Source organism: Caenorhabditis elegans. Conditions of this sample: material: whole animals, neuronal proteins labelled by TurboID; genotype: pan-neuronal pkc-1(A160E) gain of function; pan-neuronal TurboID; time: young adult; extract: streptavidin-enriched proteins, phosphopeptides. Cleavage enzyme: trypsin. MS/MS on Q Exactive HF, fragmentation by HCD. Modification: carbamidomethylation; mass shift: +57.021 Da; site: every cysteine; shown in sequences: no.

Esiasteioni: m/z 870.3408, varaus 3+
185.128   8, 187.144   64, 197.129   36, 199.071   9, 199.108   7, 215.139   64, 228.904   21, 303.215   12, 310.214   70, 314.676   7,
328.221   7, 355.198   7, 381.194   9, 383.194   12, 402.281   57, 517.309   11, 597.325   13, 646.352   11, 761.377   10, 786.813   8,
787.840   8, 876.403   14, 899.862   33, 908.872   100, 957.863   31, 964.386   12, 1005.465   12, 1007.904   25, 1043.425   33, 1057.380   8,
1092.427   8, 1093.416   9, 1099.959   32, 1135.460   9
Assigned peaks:
mz,ion
908.872,y15-98^2
310.214,b3-18
215.139,b2
187.144,a2
402.281,y3
197.129,b2-18
957.863,y15^2
876.403,y7
597.325,b6-98
1005.465,y8
303.215,y2
517.309,y4
646.352,y5
761.377,y6
381.194,y6^2
1092.427,y18-98^2
185.128,int(LA)
328.221,b3
314.676,y5-18^2
Top hit: LTLAS[+79.9663]EPEES[+79.9663]EEEEDDEDVRK 0.98
Elemental formula: C99H159N25O53P2
Monoisotopic mass: 2607.9990 Da
Precursor mass error: +0.6 ppm
Measured neutral mass: 2608.001 Da
Order not shown by the fragments: L1-T2, A4-E6, P7-E13, R20-K21